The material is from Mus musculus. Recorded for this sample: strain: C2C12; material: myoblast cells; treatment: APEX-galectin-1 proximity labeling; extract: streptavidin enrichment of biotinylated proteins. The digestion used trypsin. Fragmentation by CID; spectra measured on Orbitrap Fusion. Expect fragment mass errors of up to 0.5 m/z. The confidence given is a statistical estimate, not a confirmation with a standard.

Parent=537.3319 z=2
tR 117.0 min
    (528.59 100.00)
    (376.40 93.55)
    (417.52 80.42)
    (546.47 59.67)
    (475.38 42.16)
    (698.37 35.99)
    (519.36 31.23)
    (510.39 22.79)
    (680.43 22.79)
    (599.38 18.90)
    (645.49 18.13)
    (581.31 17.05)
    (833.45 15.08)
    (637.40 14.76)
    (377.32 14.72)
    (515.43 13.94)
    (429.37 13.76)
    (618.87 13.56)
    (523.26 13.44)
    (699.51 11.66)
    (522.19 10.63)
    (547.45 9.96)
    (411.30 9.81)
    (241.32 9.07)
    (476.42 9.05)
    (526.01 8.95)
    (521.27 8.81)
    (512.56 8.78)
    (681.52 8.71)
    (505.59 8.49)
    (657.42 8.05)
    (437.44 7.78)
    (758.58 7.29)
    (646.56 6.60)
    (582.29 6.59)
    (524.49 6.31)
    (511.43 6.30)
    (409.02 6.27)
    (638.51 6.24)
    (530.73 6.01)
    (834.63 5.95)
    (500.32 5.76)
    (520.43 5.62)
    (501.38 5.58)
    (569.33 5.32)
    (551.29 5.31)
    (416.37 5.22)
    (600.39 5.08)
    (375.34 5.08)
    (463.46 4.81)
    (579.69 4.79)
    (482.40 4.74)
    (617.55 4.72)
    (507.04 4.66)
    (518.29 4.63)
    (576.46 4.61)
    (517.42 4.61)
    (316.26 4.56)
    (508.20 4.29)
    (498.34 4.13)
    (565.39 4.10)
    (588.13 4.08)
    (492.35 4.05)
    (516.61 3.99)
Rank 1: EWLVAVK(tmt) - confident, 98%
PTMs: a TMT 6/10/11-plex tag on K7 | Calculated monoisotopic mass: 1072.6484 Da | Precursor mass error: +0.8 ppm | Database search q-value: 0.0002 | Protein match: Procollagen galactosyltransferase 1 (Colgalt1, Q8K297)
Annotated peaks: 316.26 [b2] | 376.40 [y1] | 377.32 [y1 iso1] | 411.30 [b3-H2O] | 429.37 [b3] | 475.38 [y2] | 476.42 [y2 iso1] | 500.32 [a4] | 510.39 [b4-H2O] | 511.43 [b4-H2O iso1] | 528.59 [p-H2O++] | 546.47 [y3] | 547.45 [y3 iso1] | 581.31 [b5-H2O] | 582.29 [b5-H2O iso1] | 599.38 [b5] | 600.39 [b5 iso1] | 645.49 [y4] | 646.56 [y4 iso1] | 680.43 [b6-H2O] | 681.52 [b6-H2O iso1] | 698.37 [b6] | 699.51 [b6 iso1] | 758.58 [y5]